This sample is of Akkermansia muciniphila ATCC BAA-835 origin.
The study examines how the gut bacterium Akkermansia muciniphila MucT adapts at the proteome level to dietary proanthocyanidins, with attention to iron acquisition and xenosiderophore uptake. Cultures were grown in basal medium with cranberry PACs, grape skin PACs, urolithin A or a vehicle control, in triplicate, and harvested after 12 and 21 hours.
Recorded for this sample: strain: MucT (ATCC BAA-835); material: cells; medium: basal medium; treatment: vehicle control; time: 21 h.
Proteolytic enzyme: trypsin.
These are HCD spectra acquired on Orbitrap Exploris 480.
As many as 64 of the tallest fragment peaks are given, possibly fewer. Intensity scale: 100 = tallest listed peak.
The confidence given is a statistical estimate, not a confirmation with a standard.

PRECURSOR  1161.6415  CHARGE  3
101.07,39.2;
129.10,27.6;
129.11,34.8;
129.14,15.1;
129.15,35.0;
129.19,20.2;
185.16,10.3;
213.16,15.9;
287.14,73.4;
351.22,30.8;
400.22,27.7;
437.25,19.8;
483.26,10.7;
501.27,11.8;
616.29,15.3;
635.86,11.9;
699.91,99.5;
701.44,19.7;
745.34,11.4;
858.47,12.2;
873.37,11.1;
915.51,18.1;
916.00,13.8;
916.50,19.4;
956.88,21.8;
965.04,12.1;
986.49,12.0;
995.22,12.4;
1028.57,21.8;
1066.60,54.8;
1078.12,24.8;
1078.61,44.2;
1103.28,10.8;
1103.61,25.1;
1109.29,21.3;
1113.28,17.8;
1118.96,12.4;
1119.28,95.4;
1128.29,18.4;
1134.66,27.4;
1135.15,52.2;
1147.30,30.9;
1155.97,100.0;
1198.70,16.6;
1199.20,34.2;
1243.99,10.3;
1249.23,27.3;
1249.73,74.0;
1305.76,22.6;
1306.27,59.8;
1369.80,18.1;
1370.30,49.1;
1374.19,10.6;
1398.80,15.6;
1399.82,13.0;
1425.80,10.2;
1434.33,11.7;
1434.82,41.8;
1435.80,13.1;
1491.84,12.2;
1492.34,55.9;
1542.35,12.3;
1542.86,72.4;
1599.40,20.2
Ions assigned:
- p-NH3+++, 1155.97
- y12++, 699.91
- y22++ iso1, 1249.73
- b3, 287.14
- y23++ iso1, 1306.27
- y20++ iso1, 1135.15
- y24++ iso1, 1370.30
- Q immonium, 101.07
- R immonium, 129.11
- y21++ iso1, 1199.20
- y5++, 351.22
- b4, 400.22
- y1-H2O, 129.10
- y20++, 1134.66
- y22++, 1249.23
- y19++, 1078.12
- y23++, 1305.76
- y18++, 1028.57
- y7++, 437.25
- y5, 701.44
- y24++, 1369.80
- y21++, 1198.70
- y12, 1398.80
- b6, 616.29
- y27++, 1542.35
- y26++, 1491.84
- y15++, 858.47
- b9, 986.49
- b5, 501.27
- y25++, 1434.33
- b7, 745.34
- b5-H2O, 483.26
- y25-NH3++, 1425.80
Call: TGQLTDEQLTKIVQVITTDGILIEGDLRREK (high)
PTMs: none
Chemical formula: C150H260N42O52
Calculated monoisotopic mass: 3481.8992 Da
Mass error: +1.0 ppm
Matched intensity: 57%
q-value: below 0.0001
Observed mass: 3481.903 Da
Stretches of unproven order: T1-Q3, Q14-I16, T17-D19, G20-E24, G25-D26, L27-K31